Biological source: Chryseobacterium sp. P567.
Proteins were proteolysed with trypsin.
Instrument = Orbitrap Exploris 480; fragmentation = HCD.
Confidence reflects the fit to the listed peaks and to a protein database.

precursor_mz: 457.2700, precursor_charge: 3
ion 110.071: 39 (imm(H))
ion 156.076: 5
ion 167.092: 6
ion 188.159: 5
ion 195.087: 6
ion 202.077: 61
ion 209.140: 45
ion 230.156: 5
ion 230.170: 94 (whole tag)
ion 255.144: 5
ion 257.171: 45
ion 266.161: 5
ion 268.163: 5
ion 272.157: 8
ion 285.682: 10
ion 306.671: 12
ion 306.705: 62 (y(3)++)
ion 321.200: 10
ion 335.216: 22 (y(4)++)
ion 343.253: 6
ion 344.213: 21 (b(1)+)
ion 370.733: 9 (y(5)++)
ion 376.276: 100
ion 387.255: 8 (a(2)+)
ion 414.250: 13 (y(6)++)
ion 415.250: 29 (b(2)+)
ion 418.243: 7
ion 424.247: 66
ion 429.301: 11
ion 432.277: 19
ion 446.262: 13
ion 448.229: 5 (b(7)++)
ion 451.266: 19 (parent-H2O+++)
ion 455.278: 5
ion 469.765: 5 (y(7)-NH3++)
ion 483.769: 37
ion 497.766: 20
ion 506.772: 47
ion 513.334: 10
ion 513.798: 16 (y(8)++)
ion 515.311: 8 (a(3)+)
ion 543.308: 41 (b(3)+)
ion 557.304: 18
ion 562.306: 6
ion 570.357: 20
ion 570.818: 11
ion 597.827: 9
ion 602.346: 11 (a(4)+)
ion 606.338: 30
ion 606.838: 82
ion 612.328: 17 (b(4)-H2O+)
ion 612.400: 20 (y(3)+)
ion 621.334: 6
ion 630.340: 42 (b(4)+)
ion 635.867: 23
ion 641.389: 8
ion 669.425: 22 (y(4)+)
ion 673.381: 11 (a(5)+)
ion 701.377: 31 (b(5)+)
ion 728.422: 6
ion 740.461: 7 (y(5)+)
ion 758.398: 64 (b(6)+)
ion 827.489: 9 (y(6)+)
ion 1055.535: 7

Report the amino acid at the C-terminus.
V, valine.

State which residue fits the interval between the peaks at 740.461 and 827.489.
The residue matching the gap of 87.028 is serine (S), residue mass 87.032.

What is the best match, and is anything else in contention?
[+229.1629]-NAQSAGHK[+229.1629]V
Est. probability: 99%

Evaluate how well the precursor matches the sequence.
Theory gives m/z 457.2699; the error is then +0.2 ppm.

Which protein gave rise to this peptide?
Small ribosomal subunit protein uS8 (rpsH, A0A1Z3W7J0, Chryseobacterium indologenes), residues 15 to 23 (other genes whose proteins hold it: 1).

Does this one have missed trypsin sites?
1 altogether: after K8.

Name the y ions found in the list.
y3, y4, y5, y6 and y8.